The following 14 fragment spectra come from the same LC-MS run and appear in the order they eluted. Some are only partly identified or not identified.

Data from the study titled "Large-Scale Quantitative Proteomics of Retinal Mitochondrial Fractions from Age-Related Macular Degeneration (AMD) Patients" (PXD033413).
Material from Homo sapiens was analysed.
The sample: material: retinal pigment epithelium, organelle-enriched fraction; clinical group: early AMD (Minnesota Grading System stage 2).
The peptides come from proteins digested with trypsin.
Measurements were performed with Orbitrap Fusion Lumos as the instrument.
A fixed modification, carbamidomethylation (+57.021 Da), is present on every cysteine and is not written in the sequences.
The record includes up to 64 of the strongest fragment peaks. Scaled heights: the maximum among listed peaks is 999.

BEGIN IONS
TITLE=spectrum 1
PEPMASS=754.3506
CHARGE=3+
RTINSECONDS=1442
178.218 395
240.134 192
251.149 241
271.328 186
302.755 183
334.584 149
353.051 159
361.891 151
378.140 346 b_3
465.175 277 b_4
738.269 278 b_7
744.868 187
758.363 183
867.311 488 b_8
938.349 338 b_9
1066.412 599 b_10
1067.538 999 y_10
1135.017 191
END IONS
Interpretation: (pyro)-QEHSGSEEAQKPNLEGSVSHK, probability 90%
Modifications: cyclisation to pyroglutamate on the N-terminus
Organism: Homo sapiens

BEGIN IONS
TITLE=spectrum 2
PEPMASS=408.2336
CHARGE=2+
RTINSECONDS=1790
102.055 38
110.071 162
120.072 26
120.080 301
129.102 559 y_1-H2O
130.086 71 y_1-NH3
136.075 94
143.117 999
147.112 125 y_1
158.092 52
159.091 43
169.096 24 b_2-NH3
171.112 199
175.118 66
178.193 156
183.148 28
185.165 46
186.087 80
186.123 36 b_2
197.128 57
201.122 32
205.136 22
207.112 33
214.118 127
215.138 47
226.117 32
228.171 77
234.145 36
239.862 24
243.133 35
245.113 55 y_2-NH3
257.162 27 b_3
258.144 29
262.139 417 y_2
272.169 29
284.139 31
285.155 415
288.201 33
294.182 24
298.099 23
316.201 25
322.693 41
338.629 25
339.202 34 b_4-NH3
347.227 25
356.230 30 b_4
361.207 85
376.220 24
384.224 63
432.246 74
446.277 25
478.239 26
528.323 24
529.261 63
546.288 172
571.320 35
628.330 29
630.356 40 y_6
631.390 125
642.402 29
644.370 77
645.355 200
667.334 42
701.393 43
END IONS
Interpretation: KGAVPTDK, probability 75% / none of these, probability 25%

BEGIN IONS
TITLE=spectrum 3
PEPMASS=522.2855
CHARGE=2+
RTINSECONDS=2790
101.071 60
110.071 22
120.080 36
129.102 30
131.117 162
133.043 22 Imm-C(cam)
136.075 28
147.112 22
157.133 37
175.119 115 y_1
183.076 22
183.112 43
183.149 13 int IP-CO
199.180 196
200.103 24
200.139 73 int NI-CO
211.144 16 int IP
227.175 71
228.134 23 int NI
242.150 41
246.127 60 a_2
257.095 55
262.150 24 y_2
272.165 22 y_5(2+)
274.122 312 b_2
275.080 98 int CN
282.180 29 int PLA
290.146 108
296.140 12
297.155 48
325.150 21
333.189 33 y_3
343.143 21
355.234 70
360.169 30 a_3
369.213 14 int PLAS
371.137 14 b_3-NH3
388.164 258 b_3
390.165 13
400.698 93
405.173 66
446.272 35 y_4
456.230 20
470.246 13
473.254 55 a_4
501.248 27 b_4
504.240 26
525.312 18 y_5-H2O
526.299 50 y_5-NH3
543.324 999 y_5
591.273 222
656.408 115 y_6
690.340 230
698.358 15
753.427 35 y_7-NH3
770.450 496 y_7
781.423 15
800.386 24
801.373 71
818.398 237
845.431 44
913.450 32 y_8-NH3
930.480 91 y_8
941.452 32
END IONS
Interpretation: LCNIPLASR, probability 99%
Modifications: only the fixed ones
Organism: Homo sapiens

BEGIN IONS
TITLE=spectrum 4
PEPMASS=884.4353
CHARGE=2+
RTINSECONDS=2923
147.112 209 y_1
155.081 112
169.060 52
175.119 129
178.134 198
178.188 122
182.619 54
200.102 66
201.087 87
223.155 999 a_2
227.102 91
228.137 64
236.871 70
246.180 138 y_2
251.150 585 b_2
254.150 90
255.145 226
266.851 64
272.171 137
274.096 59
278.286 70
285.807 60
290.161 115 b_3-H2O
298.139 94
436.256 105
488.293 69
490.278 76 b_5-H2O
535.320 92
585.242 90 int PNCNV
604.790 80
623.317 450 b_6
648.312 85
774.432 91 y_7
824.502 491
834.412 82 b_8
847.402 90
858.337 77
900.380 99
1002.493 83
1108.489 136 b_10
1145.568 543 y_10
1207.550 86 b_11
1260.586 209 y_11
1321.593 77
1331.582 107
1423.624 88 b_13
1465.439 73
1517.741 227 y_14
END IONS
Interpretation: HIGSIDPNCNVSEVVK, probability 99%
Modifications: only the fixed ones
Organism: Homo sapiens

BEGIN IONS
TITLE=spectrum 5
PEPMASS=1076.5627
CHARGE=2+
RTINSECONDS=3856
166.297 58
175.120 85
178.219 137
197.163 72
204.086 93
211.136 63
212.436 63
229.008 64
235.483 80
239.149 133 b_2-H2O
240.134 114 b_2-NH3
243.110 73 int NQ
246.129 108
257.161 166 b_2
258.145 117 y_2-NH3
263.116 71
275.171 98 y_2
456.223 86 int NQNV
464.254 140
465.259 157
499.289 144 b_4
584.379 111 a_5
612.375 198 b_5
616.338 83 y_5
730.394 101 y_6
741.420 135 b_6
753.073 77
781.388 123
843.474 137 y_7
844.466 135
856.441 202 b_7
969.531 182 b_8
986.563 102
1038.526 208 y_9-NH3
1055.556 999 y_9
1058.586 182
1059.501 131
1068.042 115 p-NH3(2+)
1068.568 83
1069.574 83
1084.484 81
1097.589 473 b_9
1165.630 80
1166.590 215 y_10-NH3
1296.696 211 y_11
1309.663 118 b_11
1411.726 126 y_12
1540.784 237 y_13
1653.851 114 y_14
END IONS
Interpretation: KQELIEDLQPDINQNVQK, probability 99%
Modifications: none
Organism: Homo sapiens

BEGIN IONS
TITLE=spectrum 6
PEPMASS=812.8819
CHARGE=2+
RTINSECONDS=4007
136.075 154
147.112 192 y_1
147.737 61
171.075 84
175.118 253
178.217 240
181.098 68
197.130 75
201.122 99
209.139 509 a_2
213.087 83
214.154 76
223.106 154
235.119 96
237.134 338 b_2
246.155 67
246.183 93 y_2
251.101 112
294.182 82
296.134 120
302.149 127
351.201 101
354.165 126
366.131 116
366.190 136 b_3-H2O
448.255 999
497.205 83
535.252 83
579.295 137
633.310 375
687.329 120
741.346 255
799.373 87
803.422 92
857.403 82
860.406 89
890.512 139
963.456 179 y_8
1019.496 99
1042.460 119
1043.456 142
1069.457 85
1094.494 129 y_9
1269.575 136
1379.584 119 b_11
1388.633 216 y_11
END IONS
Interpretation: HVFFMNSCNLEVK, probability 90%
Modifications: only the fixed ones
Organism: Homo sapiens

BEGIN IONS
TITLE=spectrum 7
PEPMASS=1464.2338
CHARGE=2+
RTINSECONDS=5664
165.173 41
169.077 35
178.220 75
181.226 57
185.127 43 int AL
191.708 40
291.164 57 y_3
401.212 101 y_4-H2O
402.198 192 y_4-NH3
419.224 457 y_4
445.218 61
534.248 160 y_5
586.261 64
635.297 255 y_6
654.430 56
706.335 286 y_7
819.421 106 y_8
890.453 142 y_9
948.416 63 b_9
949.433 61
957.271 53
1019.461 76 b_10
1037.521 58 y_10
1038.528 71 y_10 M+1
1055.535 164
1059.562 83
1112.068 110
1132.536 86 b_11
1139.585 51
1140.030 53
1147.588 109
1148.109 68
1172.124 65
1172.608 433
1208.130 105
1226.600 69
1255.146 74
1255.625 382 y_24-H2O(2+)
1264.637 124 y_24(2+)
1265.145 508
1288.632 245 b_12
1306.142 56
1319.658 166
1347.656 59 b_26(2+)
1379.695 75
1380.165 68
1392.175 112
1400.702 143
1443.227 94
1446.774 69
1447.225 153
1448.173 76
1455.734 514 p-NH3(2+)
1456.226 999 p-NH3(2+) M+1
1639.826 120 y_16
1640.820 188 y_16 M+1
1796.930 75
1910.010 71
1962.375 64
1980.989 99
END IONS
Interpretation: VANDNAPEHALRPGFLSTFALATDQGSK, probability 99%
Modifications: none
Organism: Homo sapiens

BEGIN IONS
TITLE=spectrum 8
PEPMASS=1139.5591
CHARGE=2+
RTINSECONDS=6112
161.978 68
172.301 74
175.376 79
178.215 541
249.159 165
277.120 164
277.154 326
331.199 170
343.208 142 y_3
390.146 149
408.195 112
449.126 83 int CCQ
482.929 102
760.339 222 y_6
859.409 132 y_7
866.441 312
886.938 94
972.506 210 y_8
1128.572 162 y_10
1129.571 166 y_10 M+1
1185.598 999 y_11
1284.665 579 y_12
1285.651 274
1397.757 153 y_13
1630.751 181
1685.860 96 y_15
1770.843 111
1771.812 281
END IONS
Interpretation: VLGYCCQLVGGVLVEQCPAR, probability 90%
Modifications: only the fixed ones
Organism: Homo sapiens

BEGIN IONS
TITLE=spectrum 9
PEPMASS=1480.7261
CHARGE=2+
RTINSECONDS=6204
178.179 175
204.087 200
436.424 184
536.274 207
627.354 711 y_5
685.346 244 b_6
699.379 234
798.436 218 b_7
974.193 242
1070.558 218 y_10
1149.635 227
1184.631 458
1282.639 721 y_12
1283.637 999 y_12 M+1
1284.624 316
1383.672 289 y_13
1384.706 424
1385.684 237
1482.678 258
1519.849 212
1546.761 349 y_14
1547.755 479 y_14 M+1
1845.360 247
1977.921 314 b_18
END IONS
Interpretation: VSQQELLSVDESVYTPDSDVAAPQINR, probability 90%
Modifications: none
Organism: Homo sapiens

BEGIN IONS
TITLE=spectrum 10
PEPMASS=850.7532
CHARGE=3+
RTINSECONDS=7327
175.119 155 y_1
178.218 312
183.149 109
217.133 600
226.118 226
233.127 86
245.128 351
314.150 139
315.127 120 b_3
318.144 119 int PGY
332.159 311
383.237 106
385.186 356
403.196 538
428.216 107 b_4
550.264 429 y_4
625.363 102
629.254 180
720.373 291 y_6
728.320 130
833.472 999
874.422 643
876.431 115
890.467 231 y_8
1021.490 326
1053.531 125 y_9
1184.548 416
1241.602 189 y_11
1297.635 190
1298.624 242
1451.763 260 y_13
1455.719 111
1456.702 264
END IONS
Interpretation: EANLEPGYPQPLTSYGLGIPYDR, probability 90%
Modifications: none
Organism: Homo sapiens

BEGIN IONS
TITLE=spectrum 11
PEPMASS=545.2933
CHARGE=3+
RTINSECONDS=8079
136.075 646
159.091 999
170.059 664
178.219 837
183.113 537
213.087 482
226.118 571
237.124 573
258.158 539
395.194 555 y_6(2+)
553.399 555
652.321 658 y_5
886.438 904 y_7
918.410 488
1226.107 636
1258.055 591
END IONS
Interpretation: QVFLIFPHFCLGR, probability 90%
Modifications: only the fixed ones
Organism: Homo sapiens

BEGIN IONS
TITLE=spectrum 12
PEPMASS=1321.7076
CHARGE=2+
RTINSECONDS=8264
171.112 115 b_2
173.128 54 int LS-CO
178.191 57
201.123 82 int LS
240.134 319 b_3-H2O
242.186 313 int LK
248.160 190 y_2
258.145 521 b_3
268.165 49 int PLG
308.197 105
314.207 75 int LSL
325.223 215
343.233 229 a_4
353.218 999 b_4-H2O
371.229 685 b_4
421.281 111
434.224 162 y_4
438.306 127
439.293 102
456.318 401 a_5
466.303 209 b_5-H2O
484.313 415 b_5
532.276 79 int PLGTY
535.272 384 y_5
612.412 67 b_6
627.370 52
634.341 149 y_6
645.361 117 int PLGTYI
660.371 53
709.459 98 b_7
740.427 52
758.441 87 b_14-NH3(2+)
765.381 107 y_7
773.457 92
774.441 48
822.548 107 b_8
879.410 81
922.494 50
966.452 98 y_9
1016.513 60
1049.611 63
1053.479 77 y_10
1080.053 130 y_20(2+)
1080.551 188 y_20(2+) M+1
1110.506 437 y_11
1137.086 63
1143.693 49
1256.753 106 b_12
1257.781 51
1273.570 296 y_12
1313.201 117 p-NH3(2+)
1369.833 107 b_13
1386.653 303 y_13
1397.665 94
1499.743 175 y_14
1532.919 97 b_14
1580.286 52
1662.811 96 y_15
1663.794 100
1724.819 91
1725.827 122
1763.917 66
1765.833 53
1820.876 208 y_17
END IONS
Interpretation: GLSLLKPLGTYILYGSSNMVTGETK, probability 99%
Modifications: none
Organism: Homo sapiens

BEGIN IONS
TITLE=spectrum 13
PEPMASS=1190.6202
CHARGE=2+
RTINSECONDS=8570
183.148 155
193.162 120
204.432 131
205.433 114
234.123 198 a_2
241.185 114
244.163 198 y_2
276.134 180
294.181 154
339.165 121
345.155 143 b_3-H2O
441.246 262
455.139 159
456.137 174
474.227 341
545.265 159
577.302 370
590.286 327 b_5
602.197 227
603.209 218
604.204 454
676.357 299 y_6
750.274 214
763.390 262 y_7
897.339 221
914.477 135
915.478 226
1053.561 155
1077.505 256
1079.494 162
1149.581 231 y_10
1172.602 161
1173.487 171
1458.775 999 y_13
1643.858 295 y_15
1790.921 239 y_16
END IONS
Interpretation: NFTNLFGQPLVCLLSPTAYPK, probability 90%
Modifications: only the fixed ones
Organism: Homo sapiens

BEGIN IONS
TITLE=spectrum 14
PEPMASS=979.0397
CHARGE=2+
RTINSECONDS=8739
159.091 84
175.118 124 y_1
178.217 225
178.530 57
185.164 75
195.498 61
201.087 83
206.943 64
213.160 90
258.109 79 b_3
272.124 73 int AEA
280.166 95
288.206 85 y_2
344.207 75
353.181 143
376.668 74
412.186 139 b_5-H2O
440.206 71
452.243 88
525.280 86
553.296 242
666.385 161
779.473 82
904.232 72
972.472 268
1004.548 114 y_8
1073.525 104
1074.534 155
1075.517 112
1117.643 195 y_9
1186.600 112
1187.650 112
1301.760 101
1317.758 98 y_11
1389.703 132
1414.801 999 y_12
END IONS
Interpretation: GAEATLPTVIAELQQFLR, probability 90%
Modifications: none
Organism: Homo sapiens